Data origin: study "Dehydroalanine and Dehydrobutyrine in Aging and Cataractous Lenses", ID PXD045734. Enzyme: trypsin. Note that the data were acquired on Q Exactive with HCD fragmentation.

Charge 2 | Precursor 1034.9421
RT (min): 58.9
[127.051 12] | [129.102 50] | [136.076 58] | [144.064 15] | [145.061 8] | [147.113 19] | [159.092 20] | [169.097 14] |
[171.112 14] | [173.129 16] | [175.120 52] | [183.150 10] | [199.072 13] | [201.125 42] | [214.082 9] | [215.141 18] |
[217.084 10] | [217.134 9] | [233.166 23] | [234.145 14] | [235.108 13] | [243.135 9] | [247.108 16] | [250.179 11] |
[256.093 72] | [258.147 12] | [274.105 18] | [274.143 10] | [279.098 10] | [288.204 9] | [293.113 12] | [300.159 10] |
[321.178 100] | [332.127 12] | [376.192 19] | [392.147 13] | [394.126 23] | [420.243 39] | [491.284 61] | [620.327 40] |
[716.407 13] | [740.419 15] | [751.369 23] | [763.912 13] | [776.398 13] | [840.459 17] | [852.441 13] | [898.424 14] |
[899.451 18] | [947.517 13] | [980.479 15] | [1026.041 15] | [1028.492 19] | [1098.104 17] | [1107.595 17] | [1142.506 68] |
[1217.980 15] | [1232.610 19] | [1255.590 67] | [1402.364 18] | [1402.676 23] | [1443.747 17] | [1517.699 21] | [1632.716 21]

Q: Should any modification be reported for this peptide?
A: None to report.

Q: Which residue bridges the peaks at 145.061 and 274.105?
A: The difference is 129.044, which corresponds to glutamate (E), residue mass 129.043.

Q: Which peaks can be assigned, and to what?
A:
127.051  b2-H2O+
129.102  y1-H2O+
136.076  imm(Y)
145.061  b2+
147.113  y1+
171.112  internal AV
199.072  internal SE-H2O
217.084  internal SE
234.145  y2+
256.093  b3-H2O+
258.147  internal AVS
274.105  b3+
274.143  internal VSS
279.098  internal YD
293.113  internal EY
300.159  internal EAV
321.178  y3+
332.127  internal MEA
392.147  internal DEF
394.126  internal YDD
420.243  y4+
491.284  y5+
620.327  y6+
751.369  y7+
1142.506  y10+
1255.590  y11+
1517.699  y13+
1632.716  y14+

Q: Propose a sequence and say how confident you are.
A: GSEYDDFLDEFMEAVSSK (0.99)